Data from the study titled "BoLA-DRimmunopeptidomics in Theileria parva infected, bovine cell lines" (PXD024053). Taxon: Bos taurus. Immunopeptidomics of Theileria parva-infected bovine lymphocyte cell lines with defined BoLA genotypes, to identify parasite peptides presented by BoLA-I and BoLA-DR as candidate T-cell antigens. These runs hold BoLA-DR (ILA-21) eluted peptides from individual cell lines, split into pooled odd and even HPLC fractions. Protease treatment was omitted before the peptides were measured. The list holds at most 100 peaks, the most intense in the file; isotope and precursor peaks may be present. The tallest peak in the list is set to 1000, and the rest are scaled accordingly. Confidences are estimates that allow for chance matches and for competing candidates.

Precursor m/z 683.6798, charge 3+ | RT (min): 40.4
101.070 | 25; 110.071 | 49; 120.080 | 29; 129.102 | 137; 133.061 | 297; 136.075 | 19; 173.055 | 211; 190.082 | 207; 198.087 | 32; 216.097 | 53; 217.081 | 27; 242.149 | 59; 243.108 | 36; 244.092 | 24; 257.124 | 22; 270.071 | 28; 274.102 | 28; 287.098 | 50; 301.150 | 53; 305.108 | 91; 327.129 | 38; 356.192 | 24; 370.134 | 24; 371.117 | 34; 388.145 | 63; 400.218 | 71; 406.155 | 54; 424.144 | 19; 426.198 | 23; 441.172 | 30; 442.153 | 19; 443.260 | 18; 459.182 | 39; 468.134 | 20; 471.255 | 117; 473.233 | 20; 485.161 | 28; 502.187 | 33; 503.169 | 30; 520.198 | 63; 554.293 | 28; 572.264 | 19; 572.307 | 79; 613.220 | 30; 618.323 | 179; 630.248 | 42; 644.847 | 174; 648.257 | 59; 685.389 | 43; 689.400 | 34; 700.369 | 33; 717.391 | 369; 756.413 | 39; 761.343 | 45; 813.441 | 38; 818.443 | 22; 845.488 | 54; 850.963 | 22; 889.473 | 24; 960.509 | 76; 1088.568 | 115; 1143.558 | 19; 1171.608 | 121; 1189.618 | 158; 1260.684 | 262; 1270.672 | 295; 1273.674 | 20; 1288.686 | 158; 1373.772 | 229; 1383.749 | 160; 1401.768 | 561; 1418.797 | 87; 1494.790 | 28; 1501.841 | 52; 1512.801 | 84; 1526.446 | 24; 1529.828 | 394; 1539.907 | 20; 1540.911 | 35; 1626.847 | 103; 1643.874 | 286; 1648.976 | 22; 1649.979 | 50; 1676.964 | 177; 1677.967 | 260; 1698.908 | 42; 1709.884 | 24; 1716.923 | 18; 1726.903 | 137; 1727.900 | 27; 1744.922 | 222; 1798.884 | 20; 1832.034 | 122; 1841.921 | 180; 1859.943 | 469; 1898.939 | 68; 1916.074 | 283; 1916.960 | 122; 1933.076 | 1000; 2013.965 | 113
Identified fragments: 101.070 Q immonium, 120.080 F immonium, 133.061 y1, 173.055 y2-NH3, 190.082 y2, 198.087 int NT-H2O, 216.097 int NT, 217.081 int TD, 242.149 int IQ, 243.108 int QN, 244.092 int DQ, 274.102 int TDG, 287.098 y3-H2O, 301.150 b3, 305.108 y3, 356.192 int IQN, 388.145 y4-H2O, 400.218 b4, 406.155 y4, 443.260 a5, 459.182 int QNTD, 471.255 b5, 473.233 int KDQT, 502.187 y5-H2O, 503.169 y5-NH3, 520.198 y5, 618.323 b6, 630.248 y6-H2O, 644.847 b12^2, 648.257 y6, 689.400 a7, 700.369 b7-NH3, 717.391 b7, 756.413 b14-H2O^2, 761.343 y7, 813.441 b15-H2O^2, 845.488 b8, 960.509 b9, 1088.568 b10, 1171.608 b11-H2O, 1189.618 b11, 1260.684 a12, 1270.672 b12-H2O, 1288.686 b12, 1373.772 a13, 1383.749 b13-H2O, 1401.768 b13, 1501.841 a14, 1512.801 b14-NH3, 1529.828 b14, 1626.847 b15-NH3, 1643.874 b15, 1716.923 a16, 1726.903 b16-H2O, 1727.900 b16-H2O M+1, 1744.922 b16, 1841.921 b17-H2O, 1859.943 b17, 1898.939 b18-H2O, 1916.960 b18
Peptide: KGDVAFVKDQTVIQNTDGN
Match probability: 0.99
Also possible: nothing close
Formula: C87H141N25O32 | Calculated mass: 2048.0174 Da | Share of listed intensity explained: 70% | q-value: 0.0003 | From protein: Serotransferrin (TF, Q29443) | Protein positions: 553-571 | Order not shown by the fragments: K1-D3